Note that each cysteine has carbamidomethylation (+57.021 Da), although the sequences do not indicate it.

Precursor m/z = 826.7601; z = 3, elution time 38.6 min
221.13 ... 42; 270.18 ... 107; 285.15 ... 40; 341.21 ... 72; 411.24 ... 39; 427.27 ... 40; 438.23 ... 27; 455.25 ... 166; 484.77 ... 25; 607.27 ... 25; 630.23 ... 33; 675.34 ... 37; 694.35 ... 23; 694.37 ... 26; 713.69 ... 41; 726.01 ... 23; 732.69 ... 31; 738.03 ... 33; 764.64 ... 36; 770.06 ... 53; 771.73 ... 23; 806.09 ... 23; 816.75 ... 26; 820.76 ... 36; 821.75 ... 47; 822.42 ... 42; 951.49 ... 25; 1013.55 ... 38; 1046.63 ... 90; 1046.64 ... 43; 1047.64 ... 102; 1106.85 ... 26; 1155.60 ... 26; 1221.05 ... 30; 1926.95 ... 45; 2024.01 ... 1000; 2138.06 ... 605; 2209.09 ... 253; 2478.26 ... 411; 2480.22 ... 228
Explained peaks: 1046.64 y_9, 1926.95 y_17, 2024.01 y_18, 2138.06 y_19, 2209.09 y_20, 770.06 y_21 3+, 270.18 b_3, 341.21 b_4, 455.25 b_5, 438.23 b_5-NH3, 427.27 a_5, 820.76 p-H2O 3+, 2478.26 p
Suggested sequence: GIVANPNCTTMAAMPVLKPLHDK [0.60]

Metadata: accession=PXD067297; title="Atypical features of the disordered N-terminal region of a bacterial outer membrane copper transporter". The sample was taken from Caulobacter vibrioides NA1000. Proteolytic enzyme: trypsin. Instrument: timsTOF Pro.